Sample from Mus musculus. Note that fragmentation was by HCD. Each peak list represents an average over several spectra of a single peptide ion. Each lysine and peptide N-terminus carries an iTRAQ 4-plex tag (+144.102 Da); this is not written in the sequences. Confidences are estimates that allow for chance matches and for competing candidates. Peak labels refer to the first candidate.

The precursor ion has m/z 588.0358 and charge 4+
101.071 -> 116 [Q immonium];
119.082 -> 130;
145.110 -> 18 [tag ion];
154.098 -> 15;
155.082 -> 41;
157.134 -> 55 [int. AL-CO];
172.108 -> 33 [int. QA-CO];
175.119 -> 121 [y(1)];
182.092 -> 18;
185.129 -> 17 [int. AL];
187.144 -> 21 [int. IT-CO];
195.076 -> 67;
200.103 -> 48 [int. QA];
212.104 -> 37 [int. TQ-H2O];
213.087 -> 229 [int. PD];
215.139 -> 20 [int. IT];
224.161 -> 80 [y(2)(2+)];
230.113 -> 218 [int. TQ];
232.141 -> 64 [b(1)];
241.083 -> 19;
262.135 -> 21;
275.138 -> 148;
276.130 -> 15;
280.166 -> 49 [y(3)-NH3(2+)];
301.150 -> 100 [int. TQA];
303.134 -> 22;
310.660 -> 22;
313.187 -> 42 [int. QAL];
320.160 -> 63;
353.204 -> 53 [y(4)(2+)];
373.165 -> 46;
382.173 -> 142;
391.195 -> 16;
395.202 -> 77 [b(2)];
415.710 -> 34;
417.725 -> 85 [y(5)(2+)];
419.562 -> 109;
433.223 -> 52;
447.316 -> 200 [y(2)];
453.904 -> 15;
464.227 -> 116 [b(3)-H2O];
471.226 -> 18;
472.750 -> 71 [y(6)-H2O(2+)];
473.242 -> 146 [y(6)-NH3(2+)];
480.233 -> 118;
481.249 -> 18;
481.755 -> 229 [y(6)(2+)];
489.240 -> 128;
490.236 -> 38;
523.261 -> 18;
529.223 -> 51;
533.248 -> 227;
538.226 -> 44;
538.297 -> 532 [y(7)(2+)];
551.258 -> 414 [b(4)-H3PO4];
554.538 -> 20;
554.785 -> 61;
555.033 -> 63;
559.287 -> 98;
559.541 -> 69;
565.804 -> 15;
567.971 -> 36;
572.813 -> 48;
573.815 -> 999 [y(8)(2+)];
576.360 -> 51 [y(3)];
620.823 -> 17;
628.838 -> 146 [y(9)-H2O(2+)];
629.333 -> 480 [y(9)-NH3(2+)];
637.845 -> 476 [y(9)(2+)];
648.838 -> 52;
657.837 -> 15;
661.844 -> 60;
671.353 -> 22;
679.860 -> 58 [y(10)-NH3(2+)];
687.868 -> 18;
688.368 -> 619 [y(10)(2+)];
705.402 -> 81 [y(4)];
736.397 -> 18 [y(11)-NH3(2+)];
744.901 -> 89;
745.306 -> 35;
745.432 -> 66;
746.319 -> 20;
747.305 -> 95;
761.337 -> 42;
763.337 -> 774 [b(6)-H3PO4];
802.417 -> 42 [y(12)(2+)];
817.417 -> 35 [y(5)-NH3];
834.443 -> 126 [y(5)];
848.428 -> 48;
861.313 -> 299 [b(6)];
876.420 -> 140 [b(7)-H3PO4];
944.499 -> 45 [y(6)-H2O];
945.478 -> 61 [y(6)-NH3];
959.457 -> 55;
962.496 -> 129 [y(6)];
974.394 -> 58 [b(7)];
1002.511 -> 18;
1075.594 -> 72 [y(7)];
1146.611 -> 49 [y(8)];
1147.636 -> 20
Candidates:
* SYSS(ph)PDITQALQEEEKR: tentative
* SYS(ph)SPDITQALQEEEKR: tentative
Positional isomers that this scan does not fully resolve.
Protein: Ubiquitin carboxyl-terminal hydrolase 8 (Usp8, Q80U87); Location: 678-694; Organism: Mus musculus